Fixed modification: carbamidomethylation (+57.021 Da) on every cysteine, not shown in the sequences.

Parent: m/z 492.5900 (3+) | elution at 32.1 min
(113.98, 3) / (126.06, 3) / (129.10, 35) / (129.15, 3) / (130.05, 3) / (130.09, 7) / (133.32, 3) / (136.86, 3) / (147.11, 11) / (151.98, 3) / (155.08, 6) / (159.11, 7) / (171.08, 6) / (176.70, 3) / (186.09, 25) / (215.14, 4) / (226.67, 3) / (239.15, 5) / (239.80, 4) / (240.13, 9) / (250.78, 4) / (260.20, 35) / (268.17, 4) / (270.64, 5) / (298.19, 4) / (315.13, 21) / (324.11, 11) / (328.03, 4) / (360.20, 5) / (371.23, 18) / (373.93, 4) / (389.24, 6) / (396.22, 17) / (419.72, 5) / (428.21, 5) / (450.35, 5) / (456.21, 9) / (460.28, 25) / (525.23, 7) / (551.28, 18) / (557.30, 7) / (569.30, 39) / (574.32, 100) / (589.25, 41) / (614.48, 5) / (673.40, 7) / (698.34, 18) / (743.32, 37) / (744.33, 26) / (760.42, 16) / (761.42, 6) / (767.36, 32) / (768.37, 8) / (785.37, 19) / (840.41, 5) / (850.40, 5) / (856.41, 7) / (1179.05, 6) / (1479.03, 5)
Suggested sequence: ESEKLESVNAELK
Est. probability: 0.99
Competing matches: nothing close
Molecular formula: C62H106N16O25 | Calculated monoisotopic mass: 1474.7515 Da | Explained intensity: 53% | Protein match: Cyclic AMP-dependent transcription factor ATF-3 (ATF3, P18847) | Residues the ladder does not order: E1-E6
Fragment matches:
* 129.10 = y1-H2O
* 130.09 = y1-NH3
* 147.11 = y1
* 186.09 = NA internal
* 260.20 = y2
* 315.13 = NAE internal
* 371.23 = y3-H2O
* 389.24 = y3
* 456.21 = b4-H2O
* 460.28 = y4
* 557.30 = y5-NH3
* 569.30 = b5-H2O
* 574.32 = y5
* 673.40 = y6
* 698.34 = b6-H2O
* 760.42 = y7
* 785.37 = b7-H2O

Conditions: Sample source (organism): Homo sapiens. Protease for the digest: trypsin. Fragmentation by HCD.